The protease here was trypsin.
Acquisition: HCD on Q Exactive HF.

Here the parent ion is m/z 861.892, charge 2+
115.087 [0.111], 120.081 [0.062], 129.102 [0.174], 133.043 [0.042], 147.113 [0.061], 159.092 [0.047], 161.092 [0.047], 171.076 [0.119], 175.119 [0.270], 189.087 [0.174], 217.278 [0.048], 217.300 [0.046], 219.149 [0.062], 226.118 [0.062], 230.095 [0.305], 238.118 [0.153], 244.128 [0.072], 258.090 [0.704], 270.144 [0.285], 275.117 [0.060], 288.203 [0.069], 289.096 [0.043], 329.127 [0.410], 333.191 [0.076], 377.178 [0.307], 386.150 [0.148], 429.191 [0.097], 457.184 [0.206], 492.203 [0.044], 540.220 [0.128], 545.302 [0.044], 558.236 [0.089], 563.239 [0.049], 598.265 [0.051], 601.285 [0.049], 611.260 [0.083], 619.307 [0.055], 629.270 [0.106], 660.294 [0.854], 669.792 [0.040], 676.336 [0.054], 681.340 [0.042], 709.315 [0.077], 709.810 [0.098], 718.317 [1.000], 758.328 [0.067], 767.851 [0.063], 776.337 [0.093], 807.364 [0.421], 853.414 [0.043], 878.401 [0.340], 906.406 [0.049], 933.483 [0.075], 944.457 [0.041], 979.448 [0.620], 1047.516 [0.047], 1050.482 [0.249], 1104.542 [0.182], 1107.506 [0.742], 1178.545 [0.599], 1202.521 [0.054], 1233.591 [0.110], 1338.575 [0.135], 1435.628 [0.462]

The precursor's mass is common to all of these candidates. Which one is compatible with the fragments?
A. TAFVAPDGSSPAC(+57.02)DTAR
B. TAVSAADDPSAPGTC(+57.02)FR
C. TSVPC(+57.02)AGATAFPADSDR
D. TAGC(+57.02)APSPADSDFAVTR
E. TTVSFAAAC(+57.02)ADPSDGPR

The answer is C. b and y ions matched: 1 for A, 2 for B, 17 for C, 2 for D and 1 for E.

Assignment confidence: 0.99
Peak identities: y(1) +R at 175.119; y(3) +SD at 377.178; y(4) +D at 492.203; y(5) +A at 563.239; y(6) +P at 660.294; y(7) +F at 807.364; y(8) +A at 878.401; y(9) +T at 979.448; y(10) +A at 1050.482; y(11) +G at 1107.506; y(12) +A at 1178.545; y(13) +C(+57.02) at 1338.575; y(13)^2 at 669.792; y(14) +P at 1435.628; y(14)^2 at 718.317; y(15)^2 +V at 767.851; b(2) +TS at 189.087; y(14)-H2O^2 at 709.315; y(14)-NH3^2 at 709.810; b(2)-H2O at 171.076; b(3)-H2O at 270.144; b(6)-H2O at 598.265; a(2) at 161.092; internal ATA-H2O at 226.118; internal PC(+57.02)-CO at 230.095; internal ATA at 244.128; internal PC(+57.02) at 258.090; internal C(+57.02)AG at 289.096; internal PC(+57.02)A at 329.127; internal PC(+57.02)AG at 386.150; internal PC(+57.02)AGA at 457.184; internal PC(+57.02)AGAT at 558.236; immonium F at 120.081; immonium C(cam) at 133.043